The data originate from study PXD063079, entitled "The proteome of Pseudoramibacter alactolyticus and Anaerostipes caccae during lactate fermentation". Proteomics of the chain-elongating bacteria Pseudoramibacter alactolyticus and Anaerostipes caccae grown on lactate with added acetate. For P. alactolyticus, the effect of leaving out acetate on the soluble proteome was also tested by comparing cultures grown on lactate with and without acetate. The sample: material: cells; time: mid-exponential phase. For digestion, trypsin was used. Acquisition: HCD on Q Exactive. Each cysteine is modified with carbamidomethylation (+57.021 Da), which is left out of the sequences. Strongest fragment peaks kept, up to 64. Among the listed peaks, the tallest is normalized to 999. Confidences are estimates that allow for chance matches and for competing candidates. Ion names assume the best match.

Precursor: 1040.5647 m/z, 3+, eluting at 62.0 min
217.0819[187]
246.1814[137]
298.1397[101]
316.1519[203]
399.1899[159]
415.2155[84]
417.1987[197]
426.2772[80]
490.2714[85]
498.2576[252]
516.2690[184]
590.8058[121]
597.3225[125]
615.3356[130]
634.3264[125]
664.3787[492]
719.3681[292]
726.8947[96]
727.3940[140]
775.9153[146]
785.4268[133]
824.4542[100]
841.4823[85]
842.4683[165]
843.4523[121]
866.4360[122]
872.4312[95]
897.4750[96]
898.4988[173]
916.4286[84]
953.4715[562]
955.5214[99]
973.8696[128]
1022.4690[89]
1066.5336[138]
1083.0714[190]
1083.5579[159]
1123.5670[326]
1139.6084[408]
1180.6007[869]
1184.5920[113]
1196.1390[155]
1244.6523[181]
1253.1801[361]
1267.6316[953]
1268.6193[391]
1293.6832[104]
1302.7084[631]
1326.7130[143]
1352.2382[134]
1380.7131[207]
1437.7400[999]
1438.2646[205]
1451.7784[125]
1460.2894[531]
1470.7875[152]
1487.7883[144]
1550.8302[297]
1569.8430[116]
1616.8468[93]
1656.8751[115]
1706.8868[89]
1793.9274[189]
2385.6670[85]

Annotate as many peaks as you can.
y2 +VK 246.1814, y5 +FRD 664.3787, y7 +SD 866.4360, y8 +S 953.4715, y9 +I 1066.5336, y10 +G 1123.5670, y11 +G 1180.6007, y11++ 590.8058, y12 +S 1267.6316, y12++ 634.3264, y13 +L 1380.7131, y14 +G 1437.7400, y14++ 719.3681, y15 +L 1550.8302, y15++ 775.9153, y17 +GV 1706.8868, y18 +S 1793.9274, y18++ 897.4750, y21++ +NKE 1083.0714, y22++ +L 1139.6084, y23++ +I 1196.1390, y24++ +N 1253.1801, y25++ +V 1302.7084, y26++ +V 1352.2382, y28++ +SE 1460.2894, b4 417.1987, b5 +V 516.2690, b6 +V 615.3356, b8 +NI 842.4683, b12 1326.7130, b14 +SG 1470.7875, b15 +V 1569.8430, b15++ 785.4268, y24-NH3++ 1244.6523, y28-NH3++ 1451.7784, b4-H2O 399.1899, b5-H2O 498.2576, b6-H2O 597.3225, b8-H2O 824.4542, b14-H2O++ 726.8947, b14-NH3++ 727.3940, b26-NH3++ 1293.6832, internal SE 217.0819, internal VSE-H2O 298.1397, internal VSE 316.1519

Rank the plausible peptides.
TVSEVVNILNKESGVLGLSGGISSDFRDVK
Certainty: very strong

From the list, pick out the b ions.
b4, b5, b6, b8, b12, b14 and b15.

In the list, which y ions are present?
y2, y5, y7, y8, y9, y10, y11, y12, y13, y14, y15, y17, y18, y21, y22, y23, y24, y25, y26 and y28.